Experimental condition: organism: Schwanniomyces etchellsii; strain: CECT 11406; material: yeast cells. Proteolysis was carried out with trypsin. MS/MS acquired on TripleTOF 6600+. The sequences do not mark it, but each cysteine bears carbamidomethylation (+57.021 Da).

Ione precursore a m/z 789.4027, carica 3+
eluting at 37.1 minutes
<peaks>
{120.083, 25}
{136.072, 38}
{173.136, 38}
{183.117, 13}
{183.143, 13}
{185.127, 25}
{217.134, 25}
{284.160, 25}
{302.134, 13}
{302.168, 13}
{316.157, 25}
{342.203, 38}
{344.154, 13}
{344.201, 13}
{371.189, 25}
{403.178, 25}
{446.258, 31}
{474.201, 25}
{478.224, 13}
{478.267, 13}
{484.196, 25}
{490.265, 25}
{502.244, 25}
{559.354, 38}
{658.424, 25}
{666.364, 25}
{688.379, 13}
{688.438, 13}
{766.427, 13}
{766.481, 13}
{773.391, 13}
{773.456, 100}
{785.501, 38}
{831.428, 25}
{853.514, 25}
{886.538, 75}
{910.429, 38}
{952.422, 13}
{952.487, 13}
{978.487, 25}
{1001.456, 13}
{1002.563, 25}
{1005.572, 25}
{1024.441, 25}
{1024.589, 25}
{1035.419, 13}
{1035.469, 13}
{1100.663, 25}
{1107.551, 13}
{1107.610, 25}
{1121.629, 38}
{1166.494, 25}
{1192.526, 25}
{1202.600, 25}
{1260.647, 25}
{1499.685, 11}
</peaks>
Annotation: 773.456 -> y7; 886.538 -> y8; 559.354 -> y5; 120.083 -> imm. F; 284.160 -> b3-H2O; 403.178 -> TVDS internal; 658.424 -> y6; 831.428 -> b8-H2O; 978.487 -> b9; 1260.647 -> y11; 302.134 -> VDS internal; 302.168 -> b3
Leading candidate: TVTVDSVFEQNEMIDVIAVTR [0.90]
Modifications: none
Elemental formula: C102H168N26O36S
Monoisotopic mass: 2365.1835 Da
Precursor error: +1.2 ppm
Explained intensity: 30%
Stretches of unproven order: T1-T3, V4-E9, N11-M13, I17-R21